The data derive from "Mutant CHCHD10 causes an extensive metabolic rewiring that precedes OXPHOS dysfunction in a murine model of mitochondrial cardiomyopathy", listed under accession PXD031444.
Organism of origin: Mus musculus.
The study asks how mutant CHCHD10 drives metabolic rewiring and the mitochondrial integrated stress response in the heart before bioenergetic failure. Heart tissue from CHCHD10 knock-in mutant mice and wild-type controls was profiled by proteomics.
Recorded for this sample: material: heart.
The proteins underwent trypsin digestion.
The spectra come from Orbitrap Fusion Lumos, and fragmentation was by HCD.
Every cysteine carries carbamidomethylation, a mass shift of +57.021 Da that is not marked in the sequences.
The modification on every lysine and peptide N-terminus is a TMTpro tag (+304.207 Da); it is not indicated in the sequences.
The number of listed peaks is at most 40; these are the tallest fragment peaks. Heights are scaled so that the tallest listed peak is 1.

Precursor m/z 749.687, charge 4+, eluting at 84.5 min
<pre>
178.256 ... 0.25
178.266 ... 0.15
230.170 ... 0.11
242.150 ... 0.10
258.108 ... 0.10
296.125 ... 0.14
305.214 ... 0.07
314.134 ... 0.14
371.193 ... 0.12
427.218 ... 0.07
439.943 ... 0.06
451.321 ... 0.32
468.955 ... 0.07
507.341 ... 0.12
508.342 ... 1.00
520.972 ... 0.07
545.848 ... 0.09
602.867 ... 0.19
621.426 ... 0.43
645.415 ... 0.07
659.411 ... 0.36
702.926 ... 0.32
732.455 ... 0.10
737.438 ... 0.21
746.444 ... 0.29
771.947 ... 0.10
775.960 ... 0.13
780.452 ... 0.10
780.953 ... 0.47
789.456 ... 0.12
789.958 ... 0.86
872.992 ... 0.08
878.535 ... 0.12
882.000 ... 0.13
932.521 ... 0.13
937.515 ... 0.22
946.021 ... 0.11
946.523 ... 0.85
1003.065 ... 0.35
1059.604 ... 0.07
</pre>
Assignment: AKGPGAGGLSSSPSEILQELGK 99%
Elemental formula: C113[13C]21H226N28[15N]6O41; Calculated mass: 2994.7171 Da; Intensity explained: 82%; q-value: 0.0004; Protein: Glutaminase kidney isoform, mitochondrial (Gls, D3Z7P3); Residues: 64-85; Species: Mus musculus; Observed mass: 2994.719 Da; Stretches of unproven order: A1-A6, P13-S14, Q18-E19
Ions assigned: y2 at 508.34, b12++ at 789.96, b15++ at 946.52, b12-H2O++ at 780.95, y3 at 621.43, b9++ at 659.41, b16++ at 1003.07, y1 at 451.32, b10++ at 702.93, b11++ at 746.44, b15-H2O++ at 937.52, b11-H2O++ at 737.44, b8++ at 602.87, int PSE at 314.13, int PSE-H2O at 296.13, b14++ at 882.00, y5 at 878.54, int LQE at 371.19, int QE at 258.11, y4-H2O at 732.46, int LQ at 242.15, b6++ at 545.85, b14-H2O++ at 872.99, cleaved tag at 305.21, b17++ at 1059.60, int PSEI at 427.22